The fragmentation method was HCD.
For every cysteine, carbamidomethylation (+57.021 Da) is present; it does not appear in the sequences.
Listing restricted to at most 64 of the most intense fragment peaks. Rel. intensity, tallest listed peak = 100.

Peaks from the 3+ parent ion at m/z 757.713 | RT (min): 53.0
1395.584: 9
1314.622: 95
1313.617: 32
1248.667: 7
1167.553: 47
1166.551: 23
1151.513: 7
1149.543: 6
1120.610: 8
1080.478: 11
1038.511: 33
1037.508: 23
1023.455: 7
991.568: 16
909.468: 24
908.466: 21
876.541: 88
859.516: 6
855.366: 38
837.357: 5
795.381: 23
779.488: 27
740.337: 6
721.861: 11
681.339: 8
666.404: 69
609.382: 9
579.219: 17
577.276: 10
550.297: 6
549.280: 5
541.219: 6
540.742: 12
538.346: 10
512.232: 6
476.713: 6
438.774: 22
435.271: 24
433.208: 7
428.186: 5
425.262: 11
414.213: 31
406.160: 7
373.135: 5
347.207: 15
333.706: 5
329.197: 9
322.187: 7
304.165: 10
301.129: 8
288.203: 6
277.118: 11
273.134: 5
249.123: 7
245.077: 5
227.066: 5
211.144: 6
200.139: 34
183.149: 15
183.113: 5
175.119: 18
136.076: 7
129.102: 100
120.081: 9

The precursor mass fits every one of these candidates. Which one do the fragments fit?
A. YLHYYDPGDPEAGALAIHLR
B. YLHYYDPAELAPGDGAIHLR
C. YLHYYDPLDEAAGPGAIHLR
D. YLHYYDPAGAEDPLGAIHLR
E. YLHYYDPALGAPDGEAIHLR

D, YLHYYDPAGAEDPLGAIHLR. The b and y ion matches total 11 for A, 16 for B, 13 for C, 25 for D and 15 for E.

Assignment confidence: 99%
Assigned peaks:
y1	175.119
y2	288.203
y3	425.262
y4	538.346
y5	609.382
y6	666.404
y6^2	333.706
y7	779.488
y8	876.541
y8^2	438.774
y9	991.568
y10	1120.610
y12	1248.667
b3	414.213
b4	577.276
b5	740.337
b6	855.366
b6^2	428.186
b7^2	476.713
b8	1023.455
b8^2	512.232
b9	1080.478
b9^2	540.742
b10	1151.513
b12	1395.584
y8-NH3	859.516
b6-H2O	837.357
a4	549.280
internal-PL-CO	183.149
internal-PL	211.144
internal-ED-H2O	227.066
internal-ED	245.077
internal-HY-CO	273.134
internal-HY	301.129
internal-AIH	322.187
internal-GAED	373.135
internal-AIHL	435.271
internal-HYYD	579.219
Imm-Y	136.076